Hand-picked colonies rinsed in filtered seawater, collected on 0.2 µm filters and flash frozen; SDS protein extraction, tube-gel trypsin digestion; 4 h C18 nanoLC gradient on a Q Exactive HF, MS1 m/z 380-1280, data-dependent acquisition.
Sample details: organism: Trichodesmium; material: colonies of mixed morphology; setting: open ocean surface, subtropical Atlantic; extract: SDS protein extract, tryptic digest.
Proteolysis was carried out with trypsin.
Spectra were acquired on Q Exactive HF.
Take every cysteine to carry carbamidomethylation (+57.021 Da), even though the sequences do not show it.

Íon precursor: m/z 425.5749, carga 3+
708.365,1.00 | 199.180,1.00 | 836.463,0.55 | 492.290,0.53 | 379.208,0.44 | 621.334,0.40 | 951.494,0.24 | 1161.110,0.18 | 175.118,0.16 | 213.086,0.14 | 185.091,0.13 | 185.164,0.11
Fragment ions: 175.118 -> y1, 185.091 -> int. PD-CO, 199.180 -> a2, 213.086 -> int. PD, 379.208 -> y3, 492.290 -> y4, 621.334 -> y5, 708.365 -> y6, 836.463 -> y7, 951.494 -> y8
Interpretation: LIPDKSELGFR (near certain, 99%)
Chemical formula: C58H95N15O17 | Calculated mass: 1273.7030 Da | Mass error: -0.1 ppm | Bond coverage: 7 of 10 | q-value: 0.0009 | Precursor neutral mass: 1273.703 Da | Order not fixed by the main ion series: L1-P3, G9-F10